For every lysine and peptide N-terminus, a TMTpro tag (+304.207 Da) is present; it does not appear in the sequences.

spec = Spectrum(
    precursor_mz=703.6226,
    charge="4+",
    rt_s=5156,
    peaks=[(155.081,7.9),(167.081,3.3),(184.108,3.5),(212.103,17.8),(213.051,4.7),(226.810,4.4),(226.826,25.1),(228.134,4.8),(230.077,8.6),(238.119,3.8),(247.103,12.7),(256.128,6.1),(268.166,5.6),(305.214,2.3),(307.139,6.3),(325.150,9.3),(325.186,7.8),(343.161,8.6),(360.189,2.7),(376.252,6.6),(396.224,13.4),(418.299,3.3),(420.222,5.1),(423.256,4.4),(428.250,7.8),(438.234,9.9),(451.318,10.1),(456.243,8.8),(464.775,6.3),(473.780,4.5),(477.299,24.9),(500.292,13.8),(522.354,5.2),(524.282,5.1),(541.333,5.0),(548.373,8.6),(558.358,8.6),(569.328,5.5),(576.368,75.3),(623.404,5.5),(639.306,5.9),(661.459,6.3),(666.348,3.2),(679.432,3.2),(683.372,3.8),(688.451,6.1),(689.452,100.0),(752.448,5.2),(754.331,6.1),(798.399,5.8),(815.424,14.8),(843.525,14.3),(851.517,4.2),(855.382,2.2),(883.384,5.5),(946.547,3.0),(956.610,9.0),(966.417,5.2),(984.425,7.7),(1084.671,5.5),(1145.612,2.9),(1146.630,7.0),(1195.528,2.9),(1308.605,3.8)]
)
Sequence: ATVLPGLQQDDETPNLPGTSLLNN
Confidence: 90%
Alternative assignments: none found
Elemental formula: C115[13C]7H200N30[15N]2O43
Calculated mass: 2810.4623 Da
Precursor mass error: -0.3 ppm
Explained intensity: 68%
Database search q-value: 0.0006
From protein: Putative regulator for granula-associated protein (Bd0223, Q6MR75)
Residues: 158-181
Taxon: Bdellovibrio bacteriovorus
Neutral mass: 2810.461 Da
Fragment annotation: [(155.081, "int(PG)"), (184.108, "int(PN-CO)"), (212.103, "int(PN)"), (228.134, "int(NL)"), (230.077, "y2-NH3+"), (238.119, "int(PGT-H2O)"), (247.103, "y2+"), (256.128, "int(PGT)"), (268.166, "int(LPG)"), (305.214, "whole tag"), (325.186, "int(PNL)"), (343.161, "y3-NH3+"), (360.189, "y3+"), (376.252, "b1+"), (396.224, "int(PGLQ)"), (428.250, "int(SLLN)"), (456.243, "y4-NH3+"), (477.299, "b2+"), (524.282, "int(PGLQQ)"), (548.373, "a3+"), (558.358, "b3-H2O+"), (569.328, "int(PGTSLL)"), (576.368, "b3+"), (639.306, "int(PGLQQD)"), (661.459, "a4+"), (689.452, "b4+"), (798.399, "y8-NH3+"), (815.424, "y8+"), (843.525, "b6+"), (956.610, "b7+"), (1084.671, "b8+")]

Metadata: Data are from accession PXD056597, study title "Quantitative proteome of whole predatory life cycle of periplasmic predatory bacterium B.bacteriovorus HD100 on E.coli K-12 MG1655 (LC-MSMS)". The sample comes from Bdellovibrio bacteriovorus HD100. Sample conditions: strain: HD100 and K-12 MG1655; material: cell pellet; genotype: wild type; medium: Ca/HEPES buffer. The enzyme used for digestion was trypsin. Spectra from Orbitrap Fusion Lumos.